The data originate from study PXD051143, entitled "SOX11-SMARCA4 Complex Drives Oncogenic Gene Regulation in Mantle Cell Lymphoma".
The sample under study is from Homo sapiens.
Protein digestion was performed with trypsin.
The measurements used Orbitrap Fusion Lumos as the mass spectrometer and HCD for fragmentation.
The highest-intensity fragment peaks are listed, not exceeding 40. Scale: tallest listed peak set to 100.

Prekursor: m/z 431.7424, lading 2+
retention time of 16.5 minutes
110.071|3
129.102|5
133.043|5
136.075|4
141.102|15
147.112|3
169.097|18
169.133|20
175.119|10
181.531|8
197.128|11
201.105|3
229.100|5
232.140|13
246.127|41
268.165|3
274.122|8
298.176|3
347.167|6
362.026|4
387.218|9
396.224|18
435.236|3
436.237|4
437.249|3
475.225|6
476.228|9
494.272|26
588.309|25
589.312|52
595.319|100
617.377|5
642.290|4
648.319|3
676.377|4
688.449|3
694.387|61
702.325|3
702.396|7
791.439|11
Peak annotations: y1+ at 175.119 | y3+ at 437.249 | y4+ at 494.272 | y5+ at 595.319 | y6+ at 694.387 | y7+ at 791.439 | y7++ at 396.224 | b2+ at 169.097 | b3+ at 268.165 | y6-H2O+ at 676.377 | y7-H2O++ at 387.218 | a2+ at 141.102 | PV-CO internal at 169.133 | PV internal at 197.128 | PVT internal at 298.176 | immonium Y at 136.075
ID: APVTGYVR
Chance of being right: 99%
Elemental formula: C39H63N11O11
Calculated monoisotopic mass: 861.4709 Da
Matched intensity: 58%
From protein: SWI/SNF-related matrix-associated actin-dependent regulator of chromatin subfamily E member 1-related (HMG20B, Q9P0W2)
Residues: 72-79
Species: Homo sapiens
Precursor neutral mass: 861.470 Da
Order taken from the database: Y6-V7